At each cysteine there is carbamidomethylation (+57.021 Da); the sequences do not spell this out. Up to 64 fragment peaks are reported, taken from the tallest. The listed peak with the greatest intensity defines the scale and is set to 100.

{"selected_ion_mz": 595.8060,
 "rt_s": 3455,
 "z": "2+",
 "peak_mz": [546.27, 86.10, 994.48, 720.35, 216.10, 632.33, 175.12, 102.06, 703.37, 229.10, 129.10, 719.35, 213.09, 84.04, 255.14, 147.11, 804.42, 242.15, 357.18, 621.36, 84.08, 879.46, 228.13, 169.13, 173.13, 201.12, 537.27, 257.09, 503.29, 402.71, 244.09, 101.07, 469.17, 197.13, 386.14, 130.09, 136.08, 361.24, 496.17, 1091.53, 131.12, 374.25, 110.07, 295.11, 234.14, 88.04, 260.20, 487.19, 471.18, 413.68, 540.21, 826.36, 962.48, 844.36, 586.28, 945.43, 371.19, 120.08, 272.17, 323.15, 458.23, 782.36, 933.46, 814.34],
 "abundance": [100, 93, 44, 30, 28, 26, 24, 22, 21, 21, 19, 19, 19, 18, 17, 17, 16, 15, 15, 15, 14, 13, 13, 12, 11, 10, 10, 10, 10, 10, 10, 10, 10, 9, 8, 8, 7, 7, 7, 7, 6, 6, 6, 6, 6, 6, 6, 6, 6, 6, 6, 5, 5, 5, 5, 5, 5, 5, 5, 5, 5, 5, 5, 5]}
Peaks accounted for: {"y1 +K": 147.11, "y2 +L": 260.20, "y3 +T": 361.24, "y5 +PY": 621.36, "y8 +GSN": 879.46, "y9 +N[+0.9840]": 994.48, "y10 +P": 1091.53, "y10++": 546.27, "b2 +VP": 197.13, "y1-H2O": 129.10, "y1-NH3": 130.09, "y7-H2O": 804.42, "y7-H2O++": 402.71, "y10-H2O++": 537.27, "a2": 169.13, "PN[+0.9840] internal": 213.09, "PN[+0.9840]GSN internal": 471.18, "immonium K-NH3": 84.08, "immonium L/I": 86.10, "immonium Y": 136.08}
ID: VPN[+0.9840]GSNPYTLK
Posterior probability: 99%
PTMs: deamidation on N3
Calculated monoisotopic mass: 1189.5979 Da
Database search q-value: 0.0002
From protein: Heterogeneous nuclear ribonucleoprotein L-like (Hnrnpll, Q921F4)
Protein positions: 572-582
Taxon: Mus musculus

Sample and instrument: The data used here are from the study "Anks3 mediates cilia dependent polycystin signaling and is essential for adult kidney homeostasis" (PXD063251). The sample comes from Mus musculus. Sample conditions: strain: Pkd1 flox/flox; Pax8rtTA; TetOCre; material: primary kidney cell culture; extract: anti-Anks3 immunoprecipitate, 75 kDa gel band. The peptides result from digestion with trypsin. MS used: Q Exactive Plus.